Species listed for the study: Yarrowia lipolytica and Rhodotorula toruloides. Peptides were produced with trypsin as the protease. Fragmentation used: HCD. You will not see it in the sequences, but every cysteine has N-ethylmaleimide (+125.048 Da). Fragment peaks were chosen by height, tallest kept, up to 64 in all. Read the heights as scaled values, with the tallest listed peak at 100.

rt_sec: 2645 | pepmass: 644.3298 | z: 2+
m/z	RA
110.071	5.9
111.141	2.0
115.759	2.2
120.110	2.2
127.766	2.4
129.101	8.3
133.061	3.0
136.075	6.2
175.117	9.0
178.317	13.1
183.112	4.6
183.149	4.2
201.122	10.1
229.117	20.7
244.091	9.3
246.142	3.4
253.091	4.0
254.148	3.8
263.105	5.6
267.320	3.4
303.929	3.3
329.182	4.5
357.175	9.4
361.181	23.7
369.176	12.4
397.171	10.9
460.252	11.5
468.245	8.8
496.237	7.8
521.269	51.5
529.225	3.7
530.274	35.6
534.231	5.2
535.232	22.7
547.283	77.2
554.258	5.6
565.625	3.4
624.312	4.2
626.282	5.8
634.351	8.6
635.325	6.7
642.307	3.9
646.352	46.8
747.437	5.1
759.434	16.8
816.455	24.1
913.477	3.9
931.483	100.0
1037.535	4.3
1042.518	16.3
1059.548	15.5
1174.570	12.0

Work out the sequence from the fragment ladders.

Precursor at m/z 644.3298 and 2+, hence neutral mass 1286.645 Da.

y ladder from the C-terminus, baseline water + proton = 19.018:
y1 175.117: +156.099 = R
y? 361.181: +186.064 = perhaps W, or A + D, or E + G (order unknown)
y? 460.252: +99.071 = V
y? 547.283: +87.031 = S
y? 646.352: +99.069 = V
y? 759.434: +113.082 = L/I
y? 816.455: +57.021 = G
y? 931.483: +115.028 = D
y? 1059.548: +128.065 = Q
y? 1174.570: +115.022 = D
MH+ exceeds the last y ion by 113.08, corresponding to L/I

b series (read from the N-terminus; start 1.007, a proton):
b2 229.117: +228.110 = perhaps D + L/I, or E + V, or M + P (order unknown)
b3 357.175: +128.058 = Q
b5 529.225: +172.050 = perhaps D + G (order unknown)
b6 642.307: +113.082 = L/I

Reading, N- to C-terminus: LDQDGLVSV<186.064>R (unresolved stretches are given as masses). L stands for leucine or isoleucine, which have the same mass.

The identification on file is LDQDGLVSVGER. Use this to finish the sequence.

186.064: GE, 186.064 by calculation
The whole peptide comes to 1286.647 Da, against 1286.645 measured.

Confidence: 0.99
Interpreted peaks:
931.48  y9
547.28  y5
521.27  y10-H2O++
646.35  y6
530.27  y10++
816.46  y8
361.18  y3
229.12  b2
759.43  y7
1042.52  y10-NH3
1059.55  y10
1174.57  y11
460.25  y4
201.12  a2
357.18  b3
244.09  int. DQ
175.12  y1
635.33  parent-H2O++
329.18  a3
642.31  b6
913.48  y9-H2O
529.23  b5